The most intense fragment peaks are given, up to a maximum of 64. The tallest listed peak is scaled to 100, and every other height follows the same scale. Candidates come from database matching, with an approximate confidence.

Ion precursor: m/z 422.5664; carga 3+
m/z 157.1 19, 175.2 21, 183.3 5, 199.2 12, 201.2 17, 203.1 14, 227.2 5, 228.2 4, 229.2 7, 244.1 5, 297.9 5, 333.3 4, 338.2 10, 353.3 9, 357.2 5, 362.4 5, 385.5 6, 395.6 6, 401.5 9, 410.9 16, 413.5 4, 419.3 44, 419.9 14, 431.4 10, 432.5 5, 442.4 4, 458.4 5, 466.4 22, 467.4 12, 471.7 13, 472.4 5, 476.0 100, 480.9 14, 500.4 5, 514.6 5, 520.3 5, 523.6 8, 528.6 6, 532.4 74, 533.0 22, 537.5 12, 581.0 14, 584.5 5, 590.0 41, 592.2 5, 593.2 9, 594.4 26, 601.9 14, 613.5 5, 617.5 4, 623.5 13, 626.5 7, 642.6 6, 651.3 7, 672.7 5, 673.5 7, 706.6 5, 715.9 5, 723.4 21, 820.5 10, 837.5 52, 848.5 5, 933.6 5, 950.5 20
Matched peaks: y1-H2O at 157.1; y1 at 175.2; b2 at 201.2; y6-H2O^2 at 410.9; y6^2 at 419.3; y3 at 431.4; y7^2 at 476.0; b9-H2O^2 at 537.5; y9-H2O^2 at 581.0; y9^2 at 590.0; y4 at 594.4
Interpretation: SLNLEDYKKR
Reliability: firm
Molecular formula: C55H92N16O18; Calculated monoisotopic mass: 1264.6776 Da; Precursor mass error: -0.1 ppm; Explained intensity: 37%; Backbone bonds with an ion: 7 of 9; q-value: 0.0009; Protein match: RNA polymerase-associated protein RTF1 homolog (RTF1, A0A6J0TPI2); Species: Pogona vitticeps; Order not fixed by the main ion series: E5-D6

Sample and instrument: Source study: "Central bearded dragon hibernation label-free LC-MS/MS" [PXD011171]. Source species: Pogona vitticeps. Proteolysis: trypsin. Spectra were acquired on Orbitrap Fusion Lumos. Fragments were measured at unit resolution, so match them within 0.5 m/z.